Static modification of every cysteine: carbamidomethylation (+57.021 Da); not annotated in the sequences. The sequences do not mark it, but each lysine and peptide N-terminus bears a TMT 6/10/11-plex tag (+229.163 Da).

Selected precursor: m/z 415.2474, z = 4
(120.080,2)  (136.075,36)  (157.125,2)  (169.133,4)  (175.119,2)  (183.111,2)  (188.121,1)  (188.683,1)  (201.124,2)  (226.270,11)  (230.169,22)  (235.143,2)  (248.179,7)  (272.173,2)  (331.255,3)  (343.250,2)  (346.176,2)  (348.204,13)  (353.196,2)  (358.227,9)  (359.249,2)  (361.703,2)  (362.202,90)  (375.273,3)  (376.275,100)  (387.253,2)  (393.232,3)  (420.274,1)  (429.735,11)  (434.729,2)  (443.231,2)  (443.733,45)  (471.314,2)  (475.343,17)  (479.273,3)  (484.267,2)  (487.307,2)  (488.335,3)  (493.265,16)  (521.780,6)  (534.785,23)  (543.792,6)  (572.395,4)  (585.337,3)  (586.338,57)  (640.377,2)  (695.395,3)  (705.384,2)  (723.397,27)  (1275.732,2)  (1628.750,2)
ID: GAIDHYVTPVK
Assignment confidence: near certain
Mods: only the fixed ones | Precursor error: +0.0 ppm | Bond coverage: 9 of 10 | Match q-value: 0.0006 | Protein match: Large ribosomal subunit protein uL16m (MRPL16, Q9NX20) | Species: Homo sapiens | Precursor neutral mass: 1656.960 Da | Residues whose order the peaks leave open: G1-A2
Interpreted peaks: imm. Y = 136.075, int VT-18 = 183.111, int VT = 201.124, tag ion = 230.169, b5-18^2 = 353.196, b2 = 358.227, y1-17 = 359.249, b5^2 = 362.202, y1 = 376.275, b6-18^2 = 434.729, b6^2 = 443.733, b3 = 471.314, y2 = 475.343, b7-18^2 = 484.267, b7^2 = 493.265, b8-18^2 = 534.785, b8^2 = 543.792, y3 = 572.395, b4 = 586.338, b5-18 = 705.384, b5 = 723.397

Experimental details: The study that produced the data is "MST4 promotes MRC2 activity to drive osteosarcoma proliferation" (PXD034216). Source species: Homo sapiens. Sample conditions: strain: SaOS-2; material: osteosarcoma cells; tmt mix: MST4 overexpression and empty vector control, three replicates each. Digestion: trypsin. The spectra come from Orbitrap Fusion, and fragmentation was by HCD.